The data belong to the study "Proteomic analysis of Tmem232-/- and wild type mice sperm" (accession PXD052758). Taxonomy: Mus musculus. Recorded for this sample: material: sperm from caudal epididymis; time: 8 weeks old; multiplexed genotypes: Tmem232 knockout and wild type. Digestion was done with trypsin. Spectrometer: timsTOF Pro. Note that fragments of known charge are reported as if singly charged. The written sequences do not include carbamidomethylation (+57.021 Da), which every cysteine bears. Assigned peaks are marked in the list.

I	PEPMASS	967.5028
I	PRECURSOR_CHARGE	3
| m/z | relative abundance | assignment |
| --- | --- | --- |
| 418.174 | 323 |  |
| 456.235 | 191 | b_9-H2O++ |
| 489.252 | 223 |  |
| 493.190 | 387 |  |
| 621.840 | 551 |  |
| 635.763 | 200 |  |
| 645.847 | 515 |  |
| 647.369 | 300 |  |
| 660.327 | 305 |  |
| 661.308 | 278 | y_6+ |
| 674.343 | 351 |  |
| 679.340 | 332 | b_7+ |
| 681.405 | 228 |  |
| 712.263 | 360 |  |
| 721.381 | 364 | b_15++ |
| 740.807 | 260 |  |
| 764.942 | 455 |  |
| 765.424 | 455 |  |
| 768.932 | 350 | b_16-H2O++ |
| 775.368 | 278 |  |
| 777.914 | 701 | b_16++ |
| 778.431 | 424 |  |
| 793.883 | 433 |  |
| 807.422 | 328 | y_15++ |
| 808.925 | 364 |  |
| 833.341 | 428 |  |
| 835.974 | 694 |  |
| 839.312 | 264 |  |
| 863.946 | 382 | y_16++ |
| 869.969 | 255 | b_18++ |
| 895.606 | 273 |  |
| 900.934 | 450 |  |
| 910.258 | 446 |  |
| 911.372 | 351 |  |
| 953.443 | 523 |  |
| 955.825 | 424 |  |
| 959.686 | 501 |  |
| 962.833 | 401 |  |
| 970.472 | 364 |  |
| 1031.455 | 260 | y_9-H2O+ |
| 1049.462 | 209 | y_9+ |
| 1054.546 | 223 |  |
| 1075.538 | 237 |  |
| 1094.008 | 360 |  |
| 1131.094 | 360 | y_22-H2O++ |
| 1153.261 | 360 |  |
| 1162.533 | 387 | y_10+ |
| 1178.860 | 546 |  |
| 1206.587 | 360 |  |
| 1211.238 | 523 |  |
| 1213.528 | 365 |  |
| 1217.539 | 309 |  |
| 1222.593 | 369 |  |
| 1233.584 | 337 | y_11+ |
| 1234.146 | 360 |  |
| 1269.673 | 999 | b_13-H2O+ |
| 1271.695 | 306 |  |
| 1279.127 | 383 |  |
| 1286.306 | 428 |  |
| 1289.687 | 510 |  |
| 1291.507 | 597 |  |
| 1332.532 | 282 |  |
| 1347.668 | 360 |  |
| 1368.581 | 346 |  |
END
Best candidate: QVASHVGLHSASIPGILALDLCPSDTNK
Probability: 0.90
PTMs: only the fixed ones | Molecular formula: C125H206N36O41S | Calculated monoisotopic mass: 2899.4862 Da | Precursor mass error: +0.1 ppm | Intensity explained: 23% | Bonds covered: 9 of 27 | Source protein: Pre-mRNA-processing factor 19 (Prpf19, Q99KP6) | Taxon: Mus musculus | Precursor neutral mass: 2899.487 Da | Order not fixed by the main ion series: Q1-G7, L8-S12, P14-G15, D20-C22, P23-K28